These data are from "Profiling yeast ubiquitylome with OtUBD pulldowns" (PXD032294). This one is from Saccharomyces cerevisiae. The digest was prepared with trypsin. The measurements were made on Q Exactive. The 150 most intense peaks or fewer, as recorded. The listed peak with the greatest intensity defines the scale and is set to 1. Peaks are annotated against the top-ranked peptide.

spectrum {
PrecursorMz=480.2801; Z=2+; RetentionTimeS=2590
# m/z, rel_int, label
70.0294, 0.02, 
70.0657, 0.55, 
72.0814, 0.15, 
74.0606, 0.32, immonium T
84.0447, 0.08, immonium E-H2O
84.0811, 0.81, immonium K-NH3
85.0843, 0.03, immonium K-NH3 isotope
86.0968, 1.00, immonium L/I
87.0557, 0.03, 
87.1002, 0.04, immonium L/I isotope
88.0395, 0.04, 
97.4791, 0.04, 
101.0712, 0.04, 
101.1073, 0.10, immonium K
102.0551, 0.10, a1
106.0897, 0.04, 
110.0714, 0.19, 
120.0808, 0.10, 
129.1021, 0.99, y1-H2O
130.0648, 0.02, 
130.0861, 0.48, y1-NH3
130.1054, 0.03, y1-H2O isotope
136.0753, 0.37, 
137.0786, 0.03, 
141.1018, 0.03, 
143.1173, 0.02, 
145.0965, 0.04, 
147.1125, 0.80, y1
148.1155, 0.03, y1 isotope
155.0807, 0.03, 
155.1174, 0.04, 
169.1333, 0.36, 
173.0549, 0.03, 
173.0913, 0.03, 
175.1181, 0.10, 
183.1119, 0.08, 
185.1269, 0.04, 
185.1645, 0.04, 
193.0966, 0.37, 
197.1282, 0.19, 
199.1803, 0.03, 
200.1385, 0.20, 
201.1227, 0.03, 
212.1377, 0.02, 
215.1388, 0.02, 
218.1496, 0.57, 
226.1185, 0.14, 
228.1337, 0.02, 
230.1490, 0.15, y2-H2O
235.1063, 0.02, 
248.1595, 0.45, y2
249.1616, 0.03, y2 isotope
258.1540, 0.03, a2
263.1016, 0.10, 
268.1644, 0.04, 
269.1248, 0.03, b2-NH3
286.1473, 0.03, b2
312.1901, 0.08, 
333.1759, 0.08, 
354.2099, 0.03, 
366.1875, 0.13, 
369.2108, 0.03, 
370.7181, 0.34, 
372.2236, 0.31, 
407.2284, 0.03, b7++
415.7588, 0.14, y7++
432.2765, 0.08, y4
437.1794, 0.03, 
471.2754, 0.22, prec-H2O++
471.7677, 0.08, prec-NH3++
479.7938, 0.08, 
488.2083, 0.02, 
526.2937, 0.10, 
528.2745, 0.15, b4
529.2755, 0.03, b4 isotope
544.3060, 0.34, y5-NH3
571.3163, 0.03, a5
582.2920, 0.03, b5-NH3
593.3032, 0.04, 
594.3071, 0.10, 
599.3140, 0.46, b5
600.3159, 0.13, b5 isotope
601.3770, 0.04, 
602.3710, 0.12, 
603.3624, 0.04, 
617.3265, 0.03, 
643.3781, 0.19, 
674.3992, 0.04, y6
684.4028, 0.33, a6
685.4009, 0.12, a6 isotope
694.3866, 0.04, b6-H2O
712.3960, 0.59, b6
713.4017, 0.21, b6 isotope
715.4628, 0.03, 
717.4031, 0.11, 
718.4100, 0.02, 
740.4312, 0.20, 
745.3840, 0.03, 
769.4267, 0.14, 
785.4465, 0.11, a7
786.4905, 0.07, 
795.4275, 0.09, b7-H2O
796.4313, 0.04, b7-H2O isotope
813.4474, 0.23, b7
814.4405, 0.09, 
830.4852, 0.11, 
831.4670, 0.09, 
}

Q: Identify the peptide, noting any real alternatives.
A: ERLEALTK (99%)

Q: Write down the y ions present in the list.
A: y1, y2, y4, y6 and y7.

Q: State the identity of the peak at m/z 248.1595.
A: m/z 248.1595 is labelled y2, which refers to the last 2 residues (TK), charge 1+.